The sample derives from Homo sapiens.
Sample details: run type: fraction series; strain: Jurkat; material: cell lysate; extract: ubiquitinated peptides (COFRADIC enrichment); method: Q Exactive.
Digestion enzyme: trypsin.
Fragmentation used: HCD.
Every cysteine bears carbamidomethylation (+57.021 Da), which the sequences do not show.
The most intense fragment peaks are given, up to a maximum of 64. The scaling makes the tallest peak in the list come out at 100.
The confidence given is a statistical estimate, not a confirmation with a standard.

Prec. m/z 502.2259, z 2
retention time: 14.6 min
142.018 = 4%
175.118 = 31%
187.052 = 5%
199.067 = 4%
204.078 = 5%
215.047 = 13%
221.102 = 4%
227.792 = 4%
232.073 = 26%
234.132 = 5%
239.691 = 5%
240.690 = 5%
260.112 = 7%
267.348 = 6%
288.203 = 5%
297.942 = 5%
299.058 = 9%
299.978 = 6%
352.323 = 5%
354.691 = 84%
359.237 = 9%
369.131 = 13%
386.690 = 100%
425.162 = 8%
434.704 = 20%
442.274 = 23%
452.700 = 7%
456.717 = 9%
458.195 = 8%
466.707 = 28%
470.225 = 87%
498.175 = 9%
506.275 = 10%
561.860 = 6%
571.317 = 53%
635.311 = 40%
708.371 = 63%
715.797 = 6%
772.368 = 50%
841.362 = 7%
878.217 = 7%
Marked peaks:
386.69,y6++
470.23,precursor-CH4SO++
354.69,y6-CH4SO++
708.37,y6-CH4SO
571.32,y5-CH4SO
772.37,y6
635.31,y5
175.12,y1
466.71,y7++
232.07,b2
442.27,y4-CH4SO
434.70,y7-CH4SO++
369.13,b3
506.28,y4
359.24,y3
498.18,b4
458.20,y7-NH3++
288.20,y2
204.08,a2
Possible peptides:
#1 ACHEM(+15.99)ALR, 0.99
Modifications: oxidation on M5; Calculated monoisotopic mass: 1002.4375 Da; Explained intensity: 83%; Species: Homo sapiens; Precursor neutral mass: 1002.437 Da; Residues whose order the peaks leave open: none